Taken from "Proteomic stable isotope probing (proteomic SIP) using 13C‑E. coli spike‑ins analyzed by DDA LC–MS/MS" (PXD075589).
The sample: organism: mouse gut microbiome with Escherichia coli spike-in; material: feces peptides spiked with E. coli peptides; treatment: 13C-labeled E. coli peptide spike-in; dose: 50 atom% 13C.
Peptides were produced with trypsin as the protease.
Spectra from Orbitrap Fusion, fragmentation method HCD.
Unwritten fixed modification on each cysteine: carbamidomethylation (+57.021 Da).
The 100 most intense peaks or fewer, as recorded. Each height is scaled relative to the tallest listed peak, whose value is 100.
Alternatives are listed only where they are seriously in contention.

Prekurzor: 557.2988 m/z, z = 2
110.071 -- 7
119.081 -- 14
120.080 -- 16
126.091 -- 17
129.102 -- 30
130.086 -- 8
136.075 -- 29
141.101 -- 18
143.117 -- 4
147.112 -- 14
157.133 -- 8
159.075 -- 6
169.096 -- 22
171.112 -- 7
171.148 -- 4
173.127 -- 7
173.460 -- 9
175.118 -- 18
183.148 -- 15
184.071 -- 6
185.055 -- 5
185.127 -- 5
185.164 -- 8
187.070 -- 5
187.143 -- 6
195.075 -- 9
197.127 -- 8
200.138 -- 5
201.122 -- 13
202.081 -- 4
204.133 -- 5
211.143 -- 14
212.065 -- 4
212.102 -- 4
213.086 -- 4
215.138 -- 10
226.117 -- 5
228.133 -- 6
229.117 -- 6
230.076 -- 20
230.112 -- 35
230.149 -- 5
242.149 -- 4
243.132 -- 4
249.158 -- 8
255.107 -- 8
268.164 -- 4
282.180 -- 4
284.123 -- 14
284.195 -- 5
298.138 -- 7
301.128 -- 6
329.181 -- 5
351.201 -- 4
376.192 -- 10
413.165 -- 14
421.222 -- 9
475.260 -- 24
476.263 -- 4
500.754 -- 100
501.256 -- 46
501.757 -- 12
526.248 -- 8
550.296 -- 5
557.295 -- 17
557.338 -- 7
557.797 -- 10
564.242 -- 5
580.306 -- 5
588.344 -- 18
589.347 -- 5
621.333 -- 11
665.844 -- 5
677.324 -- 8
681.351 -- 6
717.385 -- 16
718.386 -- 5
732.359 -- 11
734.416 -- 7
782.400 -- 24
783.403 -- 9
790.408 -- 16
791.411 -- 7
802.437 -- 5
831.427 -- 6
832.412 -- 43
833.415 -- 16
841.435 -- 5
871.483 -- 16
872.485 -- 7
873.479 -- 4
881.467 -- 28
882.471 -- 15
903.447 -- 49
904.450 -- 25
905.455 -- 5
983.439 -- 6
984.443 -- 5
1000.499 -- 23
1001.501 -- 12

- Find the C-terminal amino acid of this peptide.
  R, that is, arginine.

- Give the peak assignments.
  175.118: y1 | 183.148: a2 | 211.143: b2 | 282.180: b3 | 284.123: internal-PAD | 376.192: y3 | 413.165: internal-PADE | 475.260: y4 | 476.263: y4+i | 500.754: y9^2 | 501.256: y9^2+i | 501.757: y9^2+2i | 526.248: b5 | 557.295: prec^2 | 557.797: prec^2+i | 588.344: y5 | 589.347: y5+i | 717.385: y6 | 718.386: y6+i | 832.412: y7 | 833.415: y7+i | 903.447: y8 | 904.450: y8+i | 905.455: y8+2i | 1000.499: y9 | 1001.501: y9+i

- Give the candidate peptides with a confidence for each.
    IPADEIVNSR [99%]

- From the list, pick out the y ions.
  y1, y3, y4, y5, y6, y7, y8 and y9.